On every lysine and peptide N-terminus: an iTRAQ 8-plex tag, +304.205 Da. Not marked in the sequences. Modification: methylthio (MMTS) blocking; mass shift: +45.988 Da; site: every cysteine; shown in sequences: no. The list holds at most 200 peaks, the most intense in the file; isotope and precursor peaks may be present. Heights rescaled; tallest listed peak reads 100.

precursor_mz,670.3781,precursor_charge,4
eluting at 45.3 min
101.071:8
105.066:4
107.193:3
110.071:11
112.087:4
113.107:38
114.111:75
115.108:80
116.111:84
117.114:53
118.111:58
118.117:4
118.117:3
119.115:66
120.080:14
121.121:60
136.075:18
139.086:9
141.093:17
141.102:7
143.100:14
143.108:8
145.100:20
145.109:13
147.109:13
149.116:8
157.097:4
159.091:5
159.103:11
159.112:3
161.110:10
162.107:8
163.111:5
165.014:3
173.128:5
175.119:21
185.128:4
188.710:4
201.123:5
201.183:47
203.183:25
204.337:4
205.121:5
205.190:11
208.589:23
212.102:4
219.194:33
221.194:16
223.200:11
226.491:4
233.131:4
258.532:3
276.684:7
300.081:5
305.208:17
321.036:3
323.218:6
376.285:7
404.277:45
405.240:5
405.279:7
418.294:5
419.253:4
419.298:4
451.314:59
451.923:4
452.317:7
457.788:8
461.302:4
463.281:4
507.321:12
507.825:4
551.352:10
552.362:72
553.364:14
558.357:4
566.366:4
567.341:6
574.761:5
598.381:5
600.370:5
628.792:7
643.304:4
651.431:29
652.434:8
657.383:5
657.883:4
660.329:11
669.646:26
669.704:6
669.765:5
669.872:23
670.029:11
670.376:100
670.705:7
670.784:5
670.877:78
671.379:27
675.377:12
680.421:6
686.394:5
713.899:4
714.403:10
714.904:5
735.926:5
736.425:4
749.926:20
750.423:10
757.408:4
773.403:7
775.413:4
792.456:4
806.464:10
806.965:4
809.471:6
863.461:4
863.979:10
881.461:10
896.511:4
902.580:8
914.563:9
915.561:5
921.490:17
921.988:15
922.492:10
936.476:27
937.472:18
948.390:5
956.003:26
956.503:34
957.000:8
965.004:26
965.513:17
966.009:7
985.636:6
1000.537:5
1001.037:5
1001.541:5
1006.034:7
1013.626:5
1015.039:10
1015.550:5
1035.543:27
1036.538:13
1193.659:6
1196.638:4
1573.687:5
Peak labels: 451.314 is y_1 +K, 552.362 is y_2 +T, 276.684 is y_2^2, 651.431 is y_3 +V, 404.277 is b_1 +V, 551.352 is b_2 +F, 881.461 is b_5 +TND, 657.383 is b_6^2 +K, 714.403 is b_8^2 +GG, 749.926 is b_9^2 +A, 806.464 is b_10^2 +I, 863.979 is b_11^2 +D, 921.490 is b_12^2 +D, 965.004 is b_13^2 +S, 956.003 is b_13-18^2, 1006.034 is b_14-17^2, 376.285 is a_1, 670.376 is precursor^4, 305.208 is cleaved tag, 113.107 is tag reporter, 114.111 is tag reporter, 115.108 is tag reporter, 116.111 is tag reporter, 117.114 is tag reporter, 118.111 is tag reporter, 118.117 is tag reporter, 118.117 is tag reporter, 119.115 is tag reporter, 121.121 is tag reporter, 405.279 is b_1+i, 452.317 is y_1+i, 553.364 is y_2+i, 652.434 is y_3+i, 657.883 is b_6^2+i, 714.904 is b_8^2+i, 750.423 is b_9^2+i, 806.965 is b_10^2+i, 921.988 is b_12^2+i, 922.492 is b_12^2+2i, 956.503 is b_13-18^2+i, 957.000 is b_13-18^2+2i, 965.513 is b_13^2+i, 966.009 is b_13^2+2i
Top hit: VFTNDKGGAIDDSVVTK 90%
Modified residues: only the fixed ones; Molecular formula: C97[13C]21H196N29[15N]3O37; Error: -8.3 ppm; Intensity explained: 54%; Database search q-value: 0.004; Precursor neutral mass: 2677.483 Da; Order taken from the database: T3-D5

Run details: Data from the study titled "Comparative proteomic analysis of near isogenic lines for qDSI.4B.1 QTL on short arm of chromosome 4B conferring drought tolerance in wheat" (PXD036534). Sample origin: Triticum aestivum. Flag leaf protein extracted in SDS buffer, chloroform/methanol precipitated, trypsin digested, reduced/alkylated (TCEP/MMTS), iTRAQ 8-plex labelled and pooled; high-pH C18 fractionation into 12 fractions; nanoLC C18 on Q Exactive HF, data-dependent MS/MS. Experimental condition: strain: near-isogenic line pair qDSI.4B.1-8; material: flag leaf; time: 7 days after anthesis; fraction: 8. The peptides come from proteins digested with trypsin. Recorded on Q Exactive HF.